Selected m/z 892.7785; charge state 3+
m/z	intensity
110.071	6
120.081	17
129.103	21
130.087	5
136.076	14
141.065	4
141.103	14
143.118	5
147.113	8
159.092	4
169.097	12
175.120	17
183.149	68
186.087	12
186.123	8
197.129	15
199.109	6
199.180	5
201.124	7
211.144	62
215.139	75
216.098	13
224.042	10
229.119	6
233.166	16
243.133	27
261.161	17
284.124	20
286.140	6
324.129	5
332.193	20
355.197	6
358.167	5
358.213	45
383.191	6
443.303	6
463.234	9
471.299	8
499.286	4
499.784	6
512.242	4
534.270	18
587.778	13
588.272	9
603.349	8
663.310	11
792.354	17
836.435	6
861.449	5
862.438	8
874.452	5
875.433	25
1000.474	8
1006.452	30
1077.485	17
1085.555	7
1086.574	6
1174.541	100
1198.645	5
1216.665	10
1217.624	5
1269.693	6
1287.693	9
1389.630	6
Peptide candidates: {"ELLN[Ammonia-loss]TLADHLLANTPADVEEAMGQK": "65%", "other": "35%"}
Measured neutral mass: 2675.314 Da
Peak identities:
* 110.07 = imm(H)
* 129.10 = y1-H2O
* 130.09 = y1-NH3
* 141.10 = internal PA-CO
* 147.11 = y1
* 169.10 = internal PA
* 186.09 = internal AN
* 199.11 = internal TP
* 201.12 = internal VE-CO
* 215.14 = a2
* 216.10 = internal NT
* 229.12 = internal VE
* 243.13 = b2
* 284.12 = internal PAD
* 286.14 = internal ADV
* 324.13 = internal ADH
* 332.19 = y3
* 383.19 = internal N[Ammonia-loss]TLA
* 463.23 = y4
* 534.27 = y5
* 587.78 = y11^2
* 663.31 = y6
* 792.35 = y7
* 1006.45 = y9
* 1077.49 = y10
* 1085.56 = b10-H2O
* 1174.54 = y11
* 1198.65 = b11-H2O
* 1216.67 = b11
* 1269.69 = b12-H2O
* 1287.69 = b12
* 1389.63 = y13

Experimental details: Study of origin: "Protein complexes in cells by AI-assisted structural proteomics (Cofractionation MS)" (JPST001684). Source organism: Bacillus subtilis subsp. subtilis str. 168. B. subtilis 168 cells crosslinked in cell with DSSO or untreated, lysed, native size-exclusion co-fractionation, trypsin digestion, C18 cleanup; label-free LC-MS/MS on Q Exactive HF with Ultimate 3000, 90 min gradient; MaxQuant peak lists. Conditions of this sample: strain: 168. Proteolysis: trypsin.